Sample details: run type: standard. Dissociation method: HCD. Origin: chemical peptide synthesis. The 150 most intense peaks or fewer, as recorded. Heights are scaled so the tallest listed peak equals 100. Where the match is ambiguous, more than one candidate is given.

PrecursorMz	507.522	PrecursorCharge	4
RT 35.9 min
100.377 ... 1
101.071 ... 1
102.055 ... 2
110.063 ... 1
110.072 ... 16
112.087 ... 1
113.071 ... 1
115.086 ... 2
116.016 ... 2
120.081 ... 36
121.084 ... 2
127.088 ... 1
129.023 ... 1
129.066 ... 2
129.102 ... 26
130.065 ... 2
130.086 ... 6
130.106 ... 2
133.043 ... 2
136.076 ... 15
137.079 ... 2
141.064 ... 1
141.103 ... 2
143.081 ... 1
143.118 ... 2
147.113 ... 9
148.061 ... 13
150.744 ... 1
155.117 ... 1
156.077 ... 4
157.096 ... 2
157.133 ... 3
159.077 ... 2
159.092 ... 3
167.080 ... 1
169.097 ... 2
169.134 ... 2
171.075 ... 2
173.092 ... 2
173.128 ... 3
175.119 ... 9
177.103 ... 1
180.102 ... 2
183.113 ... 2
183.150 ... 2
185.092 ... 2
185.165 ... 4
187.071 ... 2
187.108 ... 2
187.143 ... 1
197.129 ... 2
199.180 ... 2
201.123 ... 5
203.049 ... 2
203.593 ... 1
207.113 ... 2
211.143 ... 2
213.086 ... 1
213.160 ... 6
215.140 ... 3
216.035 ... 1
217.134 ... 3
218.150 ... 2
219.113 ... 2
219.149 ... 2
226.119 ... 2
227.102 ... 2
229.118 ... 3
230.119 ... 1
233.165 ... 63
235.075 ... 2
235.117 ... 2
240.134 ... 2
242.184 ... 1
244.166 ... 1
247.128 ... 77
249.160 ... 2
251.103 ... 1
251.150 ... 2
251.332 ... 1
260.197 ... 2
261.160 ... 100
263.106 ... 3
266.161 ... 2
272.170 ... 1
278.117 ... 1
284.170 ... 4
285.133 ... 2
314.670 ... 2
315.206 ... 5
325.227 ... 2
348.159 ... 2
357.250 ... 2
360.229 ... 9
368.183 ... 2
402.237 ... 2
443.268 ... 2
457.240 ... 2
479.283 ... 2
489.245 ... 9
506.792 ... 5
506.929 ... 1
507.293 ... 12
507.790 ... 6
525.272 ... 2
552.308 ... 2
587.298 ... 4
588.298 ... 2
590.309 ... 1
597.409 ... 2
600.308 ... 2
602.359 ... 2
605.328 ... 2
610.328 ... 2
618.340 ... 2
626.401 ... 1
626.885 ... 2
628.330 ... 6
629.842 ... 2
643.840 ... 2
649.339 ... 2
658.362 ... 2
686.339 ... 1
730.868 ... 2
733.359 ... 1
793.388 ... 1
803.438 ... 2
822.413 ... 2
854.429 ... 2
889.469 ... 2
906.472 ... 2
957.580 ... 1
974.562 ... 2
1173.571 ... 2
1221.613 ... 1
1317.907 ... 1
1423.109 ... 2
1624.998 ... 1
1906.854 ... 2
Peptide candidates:
- FHGNLYRVEGIIPESPAK: 90%
Chemical formula: C93H143N25O26
Calculated monoisotopic mass: 2026.0636 Da
Intensity explained: 23%
Cleavages seen: 8 of 17
Observed mass: 2026.059 Da
Ion assignments:
y1 147.113
y2 218.150
y3 315.206
y4 402.237
y6 628.330
y6(2+) 314.670
b2 285.133
b10 1173.571
b10(2+) 587.298
b11(2+) 643.840
y1-H2O 129.102
y1-NH3 130.086
y2-NH3 201.123
y6-H2O 610.328
imm E 102.055
imm H 110.072
imm R-NH3 112.087
imm F 120.081
imm Y 136.076
imm F M+1 121.084
y1-H2O M+1 130.106
imm Y M+1 137.079